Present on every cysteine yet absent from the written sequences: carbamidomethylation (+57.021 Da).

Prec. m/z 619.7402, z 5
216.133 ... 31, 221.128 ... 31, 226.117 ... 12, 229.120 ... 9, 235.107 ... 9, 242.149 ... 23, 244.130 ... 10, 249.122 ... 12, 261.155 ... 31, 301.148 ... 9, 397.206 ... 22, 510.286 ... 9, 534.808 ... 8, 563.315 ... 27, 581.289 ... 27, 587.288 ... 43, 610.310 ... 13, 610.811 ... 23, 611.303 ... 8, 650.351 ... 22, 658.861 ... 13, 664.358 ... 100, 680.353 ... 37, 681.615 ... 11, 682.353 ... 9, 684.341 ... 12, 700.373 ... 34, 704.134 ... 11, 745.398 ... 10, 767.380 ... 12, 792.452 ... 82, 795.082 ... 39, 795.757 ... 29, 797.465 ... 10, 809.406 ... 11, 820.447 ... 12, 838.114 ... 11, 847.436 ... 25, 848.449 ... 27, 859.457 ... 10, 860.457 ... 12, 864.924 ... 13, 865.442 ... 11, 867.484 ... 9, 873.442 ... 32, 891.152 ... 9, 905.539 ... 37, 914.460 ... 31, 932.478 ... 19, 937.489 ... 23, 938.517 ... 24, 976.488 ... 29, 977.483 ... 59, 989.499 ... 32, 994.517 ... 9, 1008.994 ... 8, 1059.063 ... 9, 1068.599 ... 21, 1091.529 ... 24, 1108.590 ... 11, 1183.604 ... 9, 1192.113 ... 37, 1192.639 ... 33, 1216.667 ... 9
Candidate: IAVAAASKPAVEIKQEGDTFYIKTSTTVR
Assignment confidence: probable
Modifications: none; Formula: C138H228N36O44; Monoisotopic mass: 3093.6710 Da; Precursor error: -2.1 ppm; Intensity explained: 39%; Bond coverage: 11 of 28
Fragment ions: y5 at 563.315, y6 at 664.358, y7 at 792.452, y8 at 905.539, y9 at 1068.599, y9++ at 534.808, y11++ at 658.861, y14++ at 809.406, y15++ at 873.442, y16++ at 937.489, y21++ at 1192.113, y21+++ at 795.082, y28+++ at 994.517, y11-NH3++ at 650.351, y15-NH3++ at 864.924, y21-NH3++ at 1183.604, int AVA at 242.149, int AAAS at 301.148, int PAVE at 397.206, int PAVEI at 510.286

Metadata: The sample was taken from Homo sapiens. The sample: material: urine; method: MStern blot, Q Exactive, 75 min gradient, DDA. Digested with trypsin. The data were collected using HCD fragmentation.